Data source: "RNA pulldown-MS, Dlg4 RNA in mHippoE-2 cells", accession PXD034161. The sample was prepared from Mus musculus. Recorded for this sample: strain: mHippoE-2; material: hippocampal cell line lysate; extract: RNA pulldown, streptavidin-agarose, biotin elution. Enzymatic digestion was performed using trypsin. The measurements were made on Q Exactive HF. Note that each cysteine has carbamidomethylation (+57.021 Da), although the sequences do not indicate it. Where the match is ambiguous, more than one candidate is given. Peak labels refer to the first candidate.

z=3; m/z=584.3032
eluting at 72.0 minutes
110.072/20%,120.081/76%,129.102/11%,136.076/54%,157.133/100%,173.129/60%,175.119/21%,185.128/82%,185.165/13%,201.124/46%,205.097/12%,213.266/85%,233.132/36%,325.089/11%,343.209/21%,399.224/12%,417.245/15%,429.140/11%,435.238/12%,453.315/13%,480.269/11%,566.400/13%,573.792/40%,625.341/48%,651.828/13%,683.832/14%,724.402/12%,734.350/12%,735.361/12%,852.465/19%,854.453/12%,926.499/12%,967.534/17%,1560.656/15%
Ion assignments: immonium H at 110.072, immonium F at 120.081, immonium Y at 136.076, a2 at 157.133, internal VT-CO at 173.129, y1 at 175.119, b2 at 185.128, internal VT at 201.124, y3 at 417.245, y9(2+) at 573.792, y5 at 625.341, y11-CH4SO(2+) at 651.828, y11(2+) at 683.832, y6 at 724.402, y12(2+) at 734.350, y7 at 852.465
Candidate sequences:
#1 ALVTGYFM[+15.9949]QVAHLER [0.99]
Precursor error: +0.3 ppm
Matched intensity: 66%
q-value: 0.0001
From protein: ATP-dependent RNA helicase DHX15 (Dhx15, O35286)
Species: Mus musculus
Observed mass: 1749.888 Da
Order taken from the database: A1-L2, G5-Y6, F7-M8, A11-H12, L13-E14